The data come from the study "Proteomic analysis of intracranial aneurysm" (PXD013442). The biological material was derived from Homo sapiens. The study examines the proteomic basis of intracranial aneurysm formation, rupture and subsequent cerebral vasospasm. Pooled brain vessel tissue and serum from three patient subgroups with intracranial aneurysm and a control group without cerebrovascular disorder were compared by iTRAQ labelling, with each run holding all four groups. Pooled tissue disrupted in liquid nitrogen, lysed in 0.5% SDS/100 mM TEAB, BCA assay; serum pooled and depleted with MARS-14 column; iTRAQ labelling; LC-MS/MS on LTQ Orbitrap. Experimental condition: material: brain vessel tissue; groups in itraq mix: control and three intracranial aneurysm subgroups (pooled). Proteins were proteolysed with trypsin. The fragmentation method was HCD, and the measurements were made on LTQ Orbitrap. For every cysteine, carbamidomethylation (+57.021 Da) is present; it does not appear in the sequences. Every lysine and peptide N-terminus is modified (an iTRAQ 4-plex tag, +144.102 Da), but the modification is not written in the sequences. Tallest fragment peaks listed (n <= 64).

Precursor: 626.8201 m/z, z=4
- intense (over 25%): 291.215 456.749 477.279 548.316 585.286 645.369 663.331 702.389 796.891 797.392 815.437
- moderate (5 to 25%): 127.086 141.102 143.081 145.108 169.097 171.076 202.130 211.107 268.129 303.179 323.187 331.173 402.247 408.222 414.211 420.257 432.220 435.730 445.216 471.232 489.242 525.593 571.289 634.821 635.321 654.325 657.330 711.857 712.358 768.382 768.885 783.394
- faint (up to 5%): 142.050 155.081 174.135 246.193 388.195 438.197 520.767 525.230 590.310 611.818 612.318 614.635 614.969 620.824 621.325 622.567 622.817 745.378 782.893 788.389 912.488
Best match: GETGPAGRP(+15.99)GEVGPP(+15.99)GPP(+15.99)GPAGEK
Conf.: leaning, 70%
Alternative assignments: none close
Measured neutral mass: 2503.251 Da
Ions assigned:
- 127.086: int(GP-CO)
- 141.102: int(PA-CO)
- 143.081: int(P(+15.99)G-CO)
- 145.108: intact tag
- 155.081: int(GP)
- 169.097: int(PA)
- 171.076: int(P(+15.99)G)
- 174.135: a1
- 202.130: b1
- 211.107: int(PP(+15.99))
- 268.129: int(GPP(+15.99))
- 291.215: y1
- 303.179: a2
- 323.187: y5++
- 331.173: b2
- 402.247: y2-H2O
- 408.222: y7++
- 414.211: b3-H2O
- 420.257: y2
- 432.220: b3
- 435.730: b8++
- 438.197: int(P(+15.99)GPP(+15.99)G)
- 456.749: y8++
- 471.232: b4-H2O
- 477.279: y3
- 489.242: b4
- 520.767: b10++
- 525.230: int(P(+15.99)GPAGE)
- 548.316: y4
- 585.286: b11++
- 590.310: y11++
- 622.567: p-NH3++++
- 622.817: p-NH3++++ isotope
- 634.821: b12++
- 635.321: b12++ isotope
- 645.369: y5
- 654.325: b13-H2O++
- 657.330: b6
- 663.331: b13++
- 702.389: y6
- 711.857: b14++
- 712.358: b14++ isotope
- 768.382: b15++
- 768.885: b15++ isotope
- 796.891: b16++
- 797.392: b16++ isotope
- 815.437: y7
- 912.488: y8